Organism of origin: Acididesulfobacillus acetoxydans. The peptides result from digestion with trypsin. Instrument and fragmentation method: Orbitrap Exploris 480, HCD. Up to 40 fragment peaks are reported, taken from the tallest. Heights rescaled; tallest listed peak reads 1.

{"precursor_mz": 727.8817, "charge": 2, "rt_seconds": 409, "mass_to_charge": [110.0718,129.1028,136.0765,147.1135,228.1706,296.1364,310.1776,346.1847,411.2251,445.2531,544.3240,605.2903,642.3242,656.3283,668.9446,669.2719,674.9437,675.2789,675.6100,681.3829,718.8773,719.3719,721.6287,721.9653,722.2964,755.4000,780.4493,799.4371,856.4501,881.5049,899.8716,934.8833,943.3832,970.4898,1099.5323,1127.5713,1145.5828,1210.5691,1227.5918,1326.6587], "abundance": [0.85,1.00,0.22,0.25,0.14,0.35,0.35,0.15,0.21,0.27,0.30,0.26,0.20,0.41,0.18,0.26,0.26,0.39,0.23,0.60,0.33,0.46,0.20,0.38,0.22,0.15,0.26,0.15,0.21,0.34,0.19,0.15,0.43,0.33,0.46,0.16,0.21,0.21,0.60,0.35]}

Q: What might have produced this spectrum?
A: KVQENTVSSATYK (confident, 99%)

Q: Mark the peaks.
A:
- y1, 147.1135
- y2, 310.1776
- y3, 411.2251
- y6, 656.3283
- y7, 755.4000
- y8, 856.4501
- y9, 970.4898
- y10, 1099.5323
- y11, 1227.5918
- y12, 1326.6587
- b2, 228.1706
- b7, 799.4371
- b11, 1145.5828
- y1-H2O, 129.1028
- y11-NH3, 1210.5691
- y11-H2O++, 605.2903
- b11-H2O, 1127.5713
- prec-H2O++, 718.8773
- prec-NH3++, 719.3719
- imm. Y, 136.0765

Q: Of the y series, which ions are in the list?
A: y1, y2, y3, y6, y7, y8, y9, y10, y11 and y12.

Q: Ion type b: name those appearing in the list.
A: b2, b7 and b11.

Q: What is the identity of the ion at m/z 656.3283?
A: m/z 656.3283, ion y6, the last 6 residues (SSATYK), charge 1+.

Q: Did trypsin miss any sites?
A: The sequence shows 1: after K1.